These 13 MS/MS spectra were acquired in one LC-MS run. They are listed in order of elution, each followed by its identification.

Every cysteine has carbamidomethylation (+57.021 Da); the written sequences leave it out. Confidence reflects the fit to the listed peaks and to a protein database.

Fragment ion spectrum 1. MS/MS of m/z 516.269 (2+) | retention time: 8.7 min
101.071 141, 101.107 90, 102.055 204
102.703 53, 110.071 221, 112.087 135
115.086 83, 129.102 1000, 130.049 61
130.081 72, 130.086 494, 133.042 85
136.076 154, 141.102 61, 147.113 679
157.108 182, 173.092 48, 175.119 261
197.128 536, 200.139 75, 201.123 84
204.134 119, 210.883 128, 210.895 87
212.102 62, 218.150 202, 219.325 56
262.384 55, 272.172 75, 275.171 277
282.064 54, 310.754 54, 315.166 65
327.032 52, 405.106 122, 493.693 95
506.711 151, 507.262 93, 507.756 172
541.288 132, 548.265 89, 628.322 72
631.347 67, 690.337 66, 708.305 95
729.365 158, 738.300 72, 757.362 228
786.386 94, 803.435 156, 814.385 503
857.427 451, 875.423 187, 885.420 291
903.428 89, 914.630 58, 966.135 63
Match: RPMVGSEGAK, probability 0.99
Chemical formula: C42H74N14O14S
Theoretical neutral mass: 1030.5230 Da
Source protein: Testin-like isoform X1 (LOC116301239, A0A6P8IH80)
Peaks accounted for: y1 +K at 147.11, y2 +A at 218.15, y3 +G at 275.17, y6 +GSE at 548.27, y9 +PMV at 875.42, b5 at 541.29, b6 +S at 628.32, b7 +E at 757.36, b8 +G at 814.39, b9 +A at 885.42, y1-H2O at 129.10, y1-NH3 at 130.09, y2-H2O at 200.14, y2-NH3 at 201.12, y7-H2O++ at 315.17, a7 at 729.37, a8 at 786.39, a9 at 857.43, parent-H2O++ at 507.26, parent-NH3++ at 507.76, imm(K) at 101.11, imm(E) at 102.06, imm(R-NH3) at 112.09

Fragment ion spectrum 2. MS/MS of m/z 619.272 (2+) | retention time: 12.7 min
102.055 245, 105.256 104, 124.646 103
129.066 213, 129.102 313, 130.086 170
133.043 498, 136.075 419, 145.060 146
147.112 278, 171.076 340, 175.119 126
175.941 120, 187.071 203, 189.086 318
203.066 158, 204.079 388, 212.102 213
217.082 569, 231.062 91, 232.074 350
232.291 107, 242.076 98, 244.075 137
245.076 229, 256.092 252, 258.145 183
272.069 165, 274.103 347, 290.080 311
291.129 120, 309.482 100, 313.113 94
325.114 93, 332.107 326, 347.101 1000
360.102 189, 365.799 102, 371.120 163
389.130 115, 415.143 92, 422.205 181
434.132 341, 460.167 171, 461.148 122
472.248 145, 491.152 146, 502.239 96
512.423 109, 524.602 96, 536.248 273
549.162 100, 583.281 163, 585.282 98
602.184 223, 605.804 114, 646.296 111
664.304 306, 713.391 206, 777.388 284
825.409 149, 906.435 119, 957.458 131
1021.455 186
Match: TDDELQNM(ox)QK, probability 0.99
Chemical formula: C48H80N14O22S
Theoretical neutral mass: 1236.5292 Da
Source protein: Uncharacterized protein LOC116287358 isoform X1 (LOC116287358, A0A6P8H366)
Peaks accounted for: y1 +K at 147.11, y3 +M(ox)Q at 422.21, y4 +N at 536.25, y5 +Q at 664.30, y6 +L at 777.39, y7 +E at 906.44, y8 +D at 1021.46, b2 +TD at 217.08, b3 +D at 332.11, b4 +E at 461.15, y1-H2O at 129.10, y1-NH3 at 130.09, y2-NH3 at 258.15, y4-CH4SO at 472.25, y6-CH4SO at 713.39, y8-CH4SO at 957.46, a2 at 189.09, int DDE at 360.10, imm(E) at 102.06

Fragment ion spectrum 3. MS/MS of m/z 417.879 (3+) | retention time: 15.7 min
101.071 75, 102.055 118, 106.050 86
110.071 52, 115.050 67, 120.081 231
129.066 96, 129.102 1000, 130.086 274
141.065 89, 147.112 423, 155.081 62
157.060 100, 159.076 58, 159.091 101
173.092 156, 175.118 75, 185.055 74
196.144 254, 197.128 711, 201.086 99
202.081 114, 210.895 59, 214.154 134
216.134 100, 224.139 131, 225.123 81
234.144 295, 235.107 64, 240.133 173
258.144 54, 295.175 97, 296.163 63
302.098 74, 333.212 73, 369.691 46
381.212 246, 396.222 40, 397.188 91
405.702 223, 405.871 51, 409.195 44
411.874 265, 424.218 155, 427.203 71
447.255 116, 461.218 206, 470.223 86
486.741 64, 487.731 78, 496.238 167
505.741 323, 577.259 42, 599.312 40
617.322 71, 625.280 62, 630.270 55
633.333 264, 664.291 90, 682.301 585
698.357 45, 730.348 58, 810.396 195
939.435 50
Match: QLAEKGEDFSK, probability 0.99
Chemical formula: C54H86N14O20
Theoretical neutral mass: 1250.6143 Da
Source protein: Uncharacterized protein LOC116306116 (LOC116306116, A0A6P8IXB5)
Peaks accounted for: y1 +K at 147.11, y2 +S at 234.14, y3 +F at 381.21, y4 +D at 496.24, y5 +E at 625.28, y6 +G at 682.30, y7 +K at 810.40, y7++ at 405.70, y8 +E at 939.44, y8++ at 470.22, y9++ +A at 505.74, y1-H2O at 129.10, y1-NH3 at 130.09, y2-H2O at 216.13, y6-H2O at 664.29, y7-NH3++ at 397.19, y8-H2O++ at 461.22, b2-H2O at 224.14, b2-NH3 at 225.12, b3-H2O at 295.18, b4-H2O at 424.22, b7-H2O++ at 369.69, b8-H2O++ at 427.20, a1 at 101.07, a2 at 214.15, parent-H2O+++ at 411.87, int AE-CO at 173.09, int AE at 201.09, int FS at 235.11, int EK-H2O at 240.13, int EK at 258.14, int GED at 302.10, imm(E) at 102.06, imm(F) at 120.08

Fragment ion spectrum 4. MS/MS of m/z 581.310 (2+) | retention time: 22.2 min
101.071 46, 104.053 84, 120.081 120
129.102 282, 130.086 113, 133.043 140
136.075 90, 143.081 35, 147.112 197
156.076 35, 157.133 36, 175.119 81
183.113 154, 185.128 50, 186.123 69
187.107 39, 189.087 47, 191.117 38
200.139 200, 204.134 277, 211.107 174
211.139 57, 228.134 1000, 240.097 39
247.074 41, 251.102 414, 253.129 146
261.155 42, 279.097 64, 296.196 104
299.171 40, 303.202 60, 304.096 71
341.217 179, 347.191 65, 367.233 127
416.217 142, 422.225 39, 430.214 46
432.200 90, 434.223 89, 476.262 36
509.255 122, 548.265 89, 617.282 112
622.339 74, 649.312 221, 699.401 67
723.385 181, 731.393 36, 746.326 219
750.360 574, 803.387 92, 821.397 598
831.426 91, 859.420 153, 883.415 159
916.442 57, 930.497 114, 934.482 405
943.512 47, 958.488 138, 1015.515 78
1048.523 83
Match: LNLATTNSAEK, probability 0.99
Chemical formula: C48H84N14O19
Theoretical neutral mass: 1160.6037 Da
Source protein: Protein diaphanous homolog 2-like isoform X1 (LOC116294643, A0A6P8HZV1)
Peaks accounted for: y1 +K at 147.11, y3 +AE at 347.19, y4 +S at 434.22, y5 +N at 548.27, y6 +T at 649.31, y7 +T at 750.36, y8 +A at 821.40, y9 +L at 934.48, y10 +N at 1048.52, b2 +LN at 228.13, b3 +L at 341.22, y1-H2O at 129.10, y1-NH3 at 130.09, y4-H2O at 416.22, y8-H2O at 803.39, b2-NH3 at 211.11, a2 at 200.14, int LA-CO at 157.13, int LA at 185.13, int NLA at 299.17

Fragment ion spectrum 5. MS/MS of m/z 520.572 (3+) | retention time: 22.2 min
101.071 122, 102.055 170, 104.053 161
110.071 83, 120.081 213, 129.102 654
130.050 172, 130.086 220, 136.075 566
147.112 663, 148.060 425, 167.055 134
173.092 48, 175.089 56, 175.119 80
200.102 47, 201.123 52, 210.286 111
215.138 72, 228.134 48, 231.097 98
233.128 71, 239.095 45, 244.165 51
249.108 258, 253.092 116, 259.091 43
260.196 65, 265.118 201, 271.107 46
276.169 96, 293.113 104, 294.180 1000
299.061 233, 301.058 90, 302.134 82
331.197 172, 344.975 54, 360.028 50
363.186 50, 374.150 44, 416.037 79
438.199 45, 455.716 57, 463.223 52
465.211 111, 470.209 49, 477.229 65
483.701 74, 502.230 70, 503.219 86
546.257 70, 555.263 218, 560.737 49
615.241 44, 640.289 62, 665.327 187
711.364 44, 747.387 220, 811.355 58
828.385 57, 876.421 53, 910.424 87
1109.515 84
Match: GKHTEEEVQAMATE, probability 0.90
Chemical formula: C63H102N18O26S
Theoretical neutral mass: 1558.6933 Da
Source protein: 60S ribosomal protein L26-like (LOC116287113, A0A6P8H2F9)
Peaks accounted for: y1 +E at 148.06, y2 +T at 249.11, b7 at 811.36, b8 +V at 910.42, b8++ at 455.72, b10 +QA at 1109.52, b10++ at 555.26, y1-H2O at 130.05, y2-H2O at 231.10, y3-H2O at 302.13, b10-H2O++ at 546.26, imm(Q) at 101.07, imm(E) at 102.06, imm(M) at 104.05, imm(H) at 110.07

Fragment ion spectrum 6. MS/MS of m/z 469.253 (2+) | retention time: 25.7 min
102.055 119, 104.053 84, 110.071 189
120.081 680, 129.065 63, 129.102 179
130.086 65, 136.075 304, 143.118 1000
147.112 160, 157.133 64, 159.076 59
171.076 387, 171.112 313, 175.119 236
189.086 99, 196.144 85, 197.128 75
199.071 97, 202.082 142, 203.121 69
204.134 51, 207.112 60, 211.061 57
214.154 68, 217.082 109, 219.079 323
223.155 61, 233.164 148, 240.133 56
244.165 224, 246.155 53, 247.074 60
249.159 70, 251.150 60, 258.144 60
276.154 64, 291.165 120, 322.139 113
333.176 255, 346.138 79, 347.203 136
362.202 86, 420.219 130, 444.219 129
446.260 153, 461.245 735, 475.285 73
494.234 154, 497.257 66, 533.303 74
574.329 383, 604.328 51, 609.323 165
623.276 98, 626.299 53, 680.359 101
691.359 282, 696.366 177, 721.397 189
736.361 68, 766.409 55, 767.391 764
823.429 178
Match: AVSAYLGEK, probability 0.99
Chemical formula: C42H68N10O14
Theoretical neutral mass: 936.4916 Da
Source protein: Failed axon connections homolog (LOC116300836, A0A6P8IG45)
Peaks accounted for: y1 +K at 147.11, y2 +E at 276.15, y3 +G at 333.18, y4 +L at 446.26, y5 +Y at 609.32, y6 +A at 680.36, y7 +S at 767.39, b2 +AV at 171.11, b3 +S at 258.14, y1-H2O at 129.10, y1-NH3 at 130.09, b3-H2O at 240.13, a2 at 143.12, int SAY at 322.14, imm(E) at 102.06, imm(Y) at 136.08

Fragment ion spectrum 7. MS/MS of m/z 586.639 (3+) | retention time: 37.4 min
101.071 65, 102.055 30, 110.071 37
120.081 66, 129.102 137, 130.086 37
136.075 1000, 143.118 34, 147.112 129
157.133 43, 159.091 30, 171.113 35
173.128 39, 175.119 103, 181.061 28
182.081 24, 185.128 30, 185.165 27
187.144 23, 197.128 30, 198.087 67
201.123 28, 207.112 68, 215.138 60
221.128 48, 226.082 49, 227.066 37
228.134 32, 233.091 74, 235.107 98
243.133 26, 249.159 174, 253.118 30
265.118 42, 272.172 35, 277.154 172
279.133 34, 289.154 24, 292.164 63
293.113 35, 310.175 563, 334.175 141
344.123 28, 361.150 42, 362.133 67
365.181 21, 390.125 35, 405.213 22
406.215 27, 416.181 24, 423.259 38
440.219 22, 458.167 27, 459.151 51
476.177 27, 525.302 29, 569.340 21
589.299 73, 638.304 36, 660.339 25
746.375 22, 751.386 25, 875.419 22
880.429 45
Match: LATLNEQLENEAKER, probability 0.90
Chemical formula: C73H124N22O28
Theoretical neutral mass: 1756.8955 Da
Source protein: Myosin-10-like (LOC116307794, A0A6P8J216)
Peaks accounted for: y1 +R at 175.12, y6 at 746.38, y7 +E at 875.42, b2 +LA at 185.13, y6-NH3++ at 365.18, a2 at 157.13, imm(Q) at 101.07, imm(E) at 102.06

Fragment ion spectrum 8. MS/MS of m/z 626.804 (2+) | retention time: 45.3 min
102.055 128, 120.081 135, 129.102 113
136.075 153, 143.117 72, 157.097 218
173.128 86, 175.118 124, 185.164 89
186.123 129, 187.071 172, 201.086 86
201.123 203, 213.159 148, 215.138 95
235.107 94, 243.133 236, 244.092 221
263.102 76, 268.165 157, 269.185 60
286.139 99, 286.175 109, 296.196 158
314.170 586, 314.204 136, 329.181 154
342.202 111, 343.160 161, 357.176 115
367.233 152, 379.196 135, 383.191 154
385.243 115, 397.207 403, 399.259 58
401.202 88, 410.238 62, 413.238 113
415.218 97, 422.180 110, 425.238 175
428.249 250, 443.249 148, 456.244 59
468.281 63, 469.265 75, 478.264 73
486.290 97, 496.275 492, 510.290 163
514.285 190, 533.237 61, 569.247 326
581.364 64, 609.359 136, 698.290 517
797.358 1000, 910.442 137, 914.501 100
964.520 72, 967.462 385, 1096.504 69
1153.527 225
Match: VGEGIVEFSCR, probability 0.99
Chemical formula: C53H85N15O18S
Theoretical neutral mass: 1251.5918 Da
Source protein: Serine-arginine protein 55-like isoform X1 (LOC116304818, A0A6P8ITC6)
Peaks accounted for: y1 +R at 175.12, y3 +SC at 422.18, y4 +F at 569.25, y5 +E at 698.29, y6 +V at 797.36, y7 +I at 910.44, y8 +G at 967.46, y9 +E at 1096.50, y10 +G at 1153.53, b2 +VG at 157.10, b3 +E at 286.14, b4 +G at 343.16, b5 +I at 456.24, a2 at 129.10, a5 at 428.25, int GEG at 244.09, int IVE at 342.20, int GEGI at 357.18, imm(E) at 102.06, imm(F) at 120.08

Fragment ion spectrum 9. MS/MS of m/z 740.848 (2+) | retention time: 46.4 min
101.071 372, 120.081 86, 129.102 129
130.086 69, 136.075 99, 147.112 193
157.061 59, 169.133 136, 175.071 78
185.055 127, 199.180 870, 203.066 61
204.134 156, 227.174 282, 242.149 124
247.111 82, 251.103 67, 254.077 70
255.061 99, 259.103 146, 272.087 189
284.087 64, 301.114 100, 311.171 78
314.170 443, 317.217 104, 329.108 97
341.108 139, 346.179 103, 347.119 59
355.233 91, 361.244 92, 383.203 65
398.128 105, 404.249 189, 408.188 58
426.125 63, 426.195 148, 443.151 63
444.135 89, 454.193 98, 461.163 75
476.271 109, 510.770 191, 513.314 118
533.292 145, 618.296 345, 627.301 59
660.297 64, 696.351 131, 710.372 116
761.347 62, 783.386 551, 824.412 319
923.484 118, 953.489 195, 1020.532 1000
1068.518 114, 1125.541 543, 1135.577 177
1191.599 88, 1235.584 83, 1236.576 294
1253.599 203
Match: DSSGNPVNSFDTIK, probability 0.99
Chemical formula: C62H97N17O25
Theoretical neutral mass: 1479.6842 Da
Source protein: Uncharacterized protein LOC116292216 (LOC116292216, A0A6P8HG05)
Peaks accounted for: y1 +K at 147.11, y3 +TI at 361.24, y4 +D at 476.27, y6 +SF at 710.37, y7 +N at 824.41, y8 +V at 923.48, y9 +P at 1020.53, y9++ at 510.77, y11 +GN at 1191.60, b2 +DS at 203.07, b4 +SG at 347.12, b5 +N at 461.16, y1-H2O at 129.10, y1-NH3 at 130.09, b2-H2O at 185.06, b3-H2O at 272.09, b4-H2O at 329.11, b5-H2O at 443.15, b5-NH3 at 444.14, a2 at 175.07, int SGN at 259.10, int NPV at 311.17, int PVNSFD at 660.30, imm(F) at 120.08
Probably co-isolated: IIQGDGISYESLGK, charge 2, m/z 740.39; its peaks: y2 at 204.13, b2 at 227.17, y3 at 317.22, b3 at 355.23, y4 at 404.25, y5 at 533.29, y6 at 696.35, y7 at 783.39, y9 at 953.49, y10 at 1068.52, y11 at 1125.54, y12 at 1253.60

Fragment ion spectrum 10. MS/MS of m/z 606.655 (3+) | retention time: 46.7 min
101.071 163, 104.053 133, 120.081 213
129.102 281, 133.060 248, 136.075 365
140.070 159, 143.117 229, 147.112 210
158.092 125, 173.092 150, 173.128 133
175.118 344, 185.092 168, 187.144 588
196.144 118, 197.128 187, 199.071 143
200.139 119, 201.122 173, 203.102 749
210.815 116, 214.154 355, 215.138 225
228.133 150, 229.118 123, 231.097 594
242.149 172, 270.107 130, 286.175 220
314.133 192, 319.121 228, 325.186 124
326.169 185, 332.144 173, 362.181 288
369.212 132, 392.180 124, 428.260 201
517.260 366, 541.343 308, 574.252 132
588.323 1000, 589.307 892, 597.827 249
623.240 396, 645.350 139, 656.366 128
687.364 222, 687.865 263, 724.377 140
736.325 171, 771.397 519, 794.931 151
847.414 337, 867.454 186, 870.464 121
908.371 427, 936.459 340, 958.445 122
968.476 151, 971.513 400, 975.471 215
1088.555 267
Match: TETITAILQSDKPGSEK, probability 0.99
Chemical formula: C77H132N20O30
Theoretical neutral mass: 1816.9418 Da
Source protein: Dehydrogenase/reductase SDR family member 1-like (LOC116306536, A0A6P8IZ65)
Peaks accounted for: y1 +K at 147.11, y5 at 517.26, y6 +K at 645.35, y8 +SD at 847.41, y9 +Q at 975.47, y10 +L at 1088.56, y13++ +TAI at 687.36, b2 +TE at 231.10, b3 +T at 332.14, y1-H2O at 129.10, y3-H2O++ at 173.09, y9-NH3 at 958.45, b3-H2O at 314.13, a2 at 203.10, int ITA at 286.18, imm(Q) at 101.07, y13++ isotope at 687.87

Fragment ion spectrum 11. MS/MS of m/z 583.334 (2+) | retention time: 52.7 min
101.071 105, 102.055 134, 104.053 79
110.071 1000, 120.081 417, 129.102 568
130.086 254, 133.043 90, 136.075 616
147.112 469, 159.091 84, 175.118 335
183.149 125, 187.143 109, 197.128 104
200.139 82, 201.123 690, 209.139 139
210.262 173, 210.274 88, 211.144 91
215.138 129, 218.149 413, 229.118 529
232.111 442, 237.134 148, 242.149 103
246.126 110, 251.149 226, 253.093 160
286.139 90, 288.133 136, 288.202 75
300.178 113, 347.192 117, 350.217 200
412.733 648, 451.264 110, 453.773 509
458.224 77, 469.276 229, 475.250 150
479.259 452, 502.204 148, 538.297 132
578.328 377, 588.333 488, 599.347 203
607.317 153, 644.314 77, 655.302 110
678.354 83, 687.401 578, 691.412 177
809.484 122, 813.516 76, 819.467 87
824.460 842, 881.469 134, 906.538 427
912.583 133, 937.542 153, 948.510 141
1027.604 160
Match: DLIHVLQEAK, probability 0.99
Chemical formula: C52H88N14O16
Theoretical neutral mass: 1164.6503 Da
Source protein: RNA helicase (LOC116288721, A0A6P8H4Y0)
Peaks accounted for: y1 +K at 147.11, y2 +A at 218.15, y3 +E at 347.19, y4 +Q at 475.25, y5 +L at 588.33, y6 +V at 687.40, y7 +H at 824.46, y7++ at 412.73, y8 +I at 937.54, y8++ at 469.28, b2 +DL at 229.12, b4 +IH at 479.26, b5 +V at 578.33, b6 +L at 691.41, b7 +Q at 819.47, b8 +E at 948.51, y1-H2O at 129.10, y1-NH3 at 130.09, y2-H2O at 200.14, y4-NH3 at 458.22, a2 at 201.12, a4 at 451.26, int HV-CO at 209.14, int HV at 237.13, int LQ at 242.15, int IH at 251.15, int IHV at 350.22, imm(Q) at 101.07, imm(E) at 102.06, imm(H) at 110.07

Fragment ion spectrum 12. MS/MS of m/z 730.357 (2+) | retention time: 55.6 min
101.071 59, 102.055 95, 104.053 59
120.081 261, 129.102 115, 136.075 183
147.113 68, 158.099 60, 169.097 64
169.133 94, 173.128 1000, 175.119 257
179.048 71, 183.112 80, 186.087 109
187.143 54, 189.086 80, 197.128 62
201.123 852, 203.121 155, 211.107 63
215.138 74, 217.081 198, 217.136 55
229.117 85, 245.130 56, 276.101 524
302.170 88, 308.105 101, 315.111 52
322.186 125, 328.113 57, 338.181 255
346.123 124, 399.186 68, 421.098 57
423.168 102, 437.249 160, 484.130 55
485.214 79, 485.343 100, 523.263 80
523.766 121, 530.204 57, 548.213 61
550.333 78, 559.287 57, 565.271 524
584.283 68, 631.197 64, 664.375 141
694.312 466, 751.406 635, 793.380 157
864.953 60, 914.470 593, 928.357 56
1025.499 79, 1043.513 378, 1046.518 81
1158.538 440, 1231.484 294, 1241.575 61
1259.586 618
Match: SLTDEYSNLVYR, probability 0.99
Chemical formula: C64H98N16O23
Theoretical neutral mass: 1458.6991 Da
Source protein: Uncharacterized protein LOC116308708 (LOC116308708, A0A6P8J4S0)
Peaks accounted for: y1 +R at 175.12, y2 +Y at 338.18, y3 +V at 437.25, y4 +L at 550.33, y5 +N at 664.38, y6 +S at 751.41, y7 +Y at 914.47, y8 +E at 1043.51, y9 +D at 1158.54, y10 +T at 1259.59, b2 +SL at 201.12, b3 +T at 302.17, y8-H2O at 1025.50, y10-H2O at 1241.58, b2-H2O at 183.11, b4-H2O at 399.19, a2 at 173.13, int LT-CO at 187.14, int TD-CO at 189.09, int LT-H2O at 197.13, int LT at 215.14, int TD at 217.08, int TDE-H2O at 328.11, int TDE at 346.12, imm(E) at 102.06, imm(Y) at 136.08

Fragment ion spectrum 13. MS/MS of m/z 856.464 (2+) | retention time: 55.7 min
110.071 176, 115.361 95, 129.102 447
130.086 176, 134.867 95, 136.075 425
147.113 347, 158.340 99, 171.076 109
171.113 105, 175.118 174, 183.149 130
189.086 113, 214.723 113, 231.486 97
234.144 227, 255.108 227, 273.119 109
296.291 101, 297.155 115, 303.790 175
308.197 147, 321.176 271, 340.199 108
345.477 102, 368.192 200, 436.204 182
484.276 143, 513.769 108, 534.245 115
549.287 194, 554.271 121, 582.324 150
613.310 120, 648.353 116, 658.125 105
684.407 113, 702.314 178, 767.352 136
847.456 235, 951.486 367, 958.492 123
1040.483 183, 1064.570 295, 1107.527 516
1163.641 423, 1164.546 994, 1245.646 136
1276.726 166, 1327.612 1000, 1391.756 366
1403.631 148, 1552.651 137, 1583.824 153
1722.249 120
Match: SAPRPDDVLIVIDSSK, probability 0.90
Chemical formula: C74H126N20O26
Theoretical neutral mass: 1710.9152 Da
Source protein: Collagen alpha-1(XII) chain-like (LOC116295597, A0A6P8HVG4)
Peaks accounted for: y1 +K at 147.11, y2 +S at 234.14, y3 +S at 321.18, y4 +D at 436.20, y5 +I at 549.29, y6 +V at 648.35, b9 at 951.49, b10 +I at 1064.57, b11 +V at 1163.64, b11++ at 582.32, b12 +I at 1276.73, b13 +D at 1391.76, y1-H2O at 129.10, y1-NH3 at 130.09, parent-H2O++ at 847.46
Probably co-isolated: GGASIYGPTFEDEITR, charge 2, m/z 856.91; its peaks: y1 at 175.12, b4 at 273.12, y9 at 1107.53, y10 at 1164.55, y11 at 1327.61

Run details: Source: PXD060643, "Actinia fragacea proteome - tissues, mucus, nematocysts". Material from Actinia fragacea was analysed. Conditions of this sample: material: nematocysts; extract: SDT buffer protein extract, trypsin digest. Proteolysis: trypsin. Acquisition instrument: Q Exactive HF.